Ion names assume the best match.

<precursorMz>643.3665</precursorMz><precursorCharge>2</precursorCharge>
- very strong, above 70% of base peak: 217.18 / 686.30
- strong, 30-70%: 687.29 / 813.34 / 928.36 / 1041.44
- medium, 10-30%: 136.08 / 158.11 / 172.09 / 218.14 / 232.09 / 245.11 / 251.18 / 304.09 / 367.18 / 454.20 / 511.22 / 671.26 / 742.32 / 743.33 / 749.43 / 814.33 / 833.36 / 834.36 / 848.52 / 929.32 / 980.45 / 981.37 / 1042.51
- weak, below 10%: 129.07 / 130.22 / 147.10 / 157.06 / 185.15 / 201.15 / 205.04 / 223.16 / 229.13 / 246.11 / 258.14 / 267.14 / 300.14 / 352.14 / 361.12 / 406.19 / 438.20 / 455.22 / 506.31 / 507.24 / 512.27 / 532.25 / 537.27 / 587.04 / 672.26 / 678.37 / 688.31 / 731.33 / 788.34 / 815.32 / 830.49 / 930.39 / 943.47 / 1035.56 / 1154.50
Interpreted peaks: y1-H2O = 129.07 | imm. Y = 136.08 | y1 = 147.10 | a2 = 223.16 | b2 = 251.18 | y2-NH3 = 258.14 | b3-H2O = 361.12 | y3 = 438.20 | y8 2+ = 454.20 | y4 = 537.27 | b6 = 678.37 | b7-H2O = 731.33 | b7 = 749.43 | b8-H2O = 830.49 | b8 = 848.52 | y9 = 1035.56
Match: HLQSLVAVYQK
Estimated confidence: 90%
Molecular formula: C59H96N16O16
Theoretical neutral mass: 1284.7190 Da
Mass error: -0.4 ppm
Explained intensity: 14%
Bond coverage: 6 of 10
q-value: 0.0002
Protein: Aminotransferase (Tery_0487, Q118Y1)
Position in protein: 291-301
Residues the ladder does not order: H1-L2, S4-V6, Y9-Q10

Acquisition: The sample comes from Trichodesmium erythraeum IMS101. Recorded for this sample: strain: IMS101. Proteins were cut into peptides with trypsin. These spectra were measured on Orbitrap Fusion. The fragment scans are low resolution (about ±0.5 m/z).